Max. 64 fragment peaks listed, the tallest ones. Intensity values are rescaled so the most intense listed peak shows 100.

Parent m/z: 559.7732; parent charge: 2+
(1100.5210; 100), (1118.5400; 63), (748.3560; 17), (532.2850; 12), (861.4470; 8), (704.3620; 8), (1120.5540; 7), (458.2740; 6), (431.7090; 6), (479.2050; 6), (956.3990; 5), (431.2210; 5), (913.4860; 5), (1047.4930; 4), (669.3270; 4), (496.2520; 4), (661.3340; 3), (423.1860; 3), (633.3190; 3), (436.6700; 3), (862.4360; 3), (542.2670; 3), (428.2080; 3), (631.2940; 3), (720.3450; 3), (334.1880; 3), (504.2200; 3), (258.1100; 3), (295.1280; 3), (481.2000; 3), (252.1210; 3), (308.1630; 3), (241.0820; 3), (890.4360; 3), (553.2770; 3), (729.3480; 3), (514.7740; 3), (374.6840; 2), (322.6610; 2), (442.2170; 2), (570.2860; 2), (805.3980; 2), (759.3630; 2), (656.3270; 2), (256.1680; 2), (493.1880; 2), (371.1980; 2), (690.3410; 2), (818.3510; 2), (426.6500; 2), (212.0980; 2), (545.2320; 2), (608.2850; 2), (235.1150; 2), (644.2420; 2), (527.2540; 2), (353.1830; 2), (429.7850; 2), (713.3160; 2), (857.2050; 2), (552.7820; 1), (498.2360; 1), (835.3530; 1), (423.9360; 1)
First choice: QELSEGDKGR
Estimated confidence: highly likely
Alternatives: none
Mods: none; Precursor error: -4.0 ppm; Share of listed intensity explained: 15%; Bonds covered: 4 of 9; Source protein: RagB/SusD domain protein (Fjoh_4433, A5FBI4); Position in protein: 203-212; Observed mass: 1117.532 Da
Matched peaks:
y5	532.2850
y6	661.3340
y7	748.3560
y7^2	374.6840
y8	861.4470
y8^2	431.2210
b2	258.1100
b3	371.1980
b2-NH3	241.0820
b3-H2O	353.1830

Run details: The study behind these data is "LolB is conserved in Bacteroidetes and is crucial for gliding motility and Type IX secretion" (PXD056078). Organism of origin: Flavobacterium johnsoniae. Digestion of the proteins employed trypsin. Data acquired on timsTOF Pro.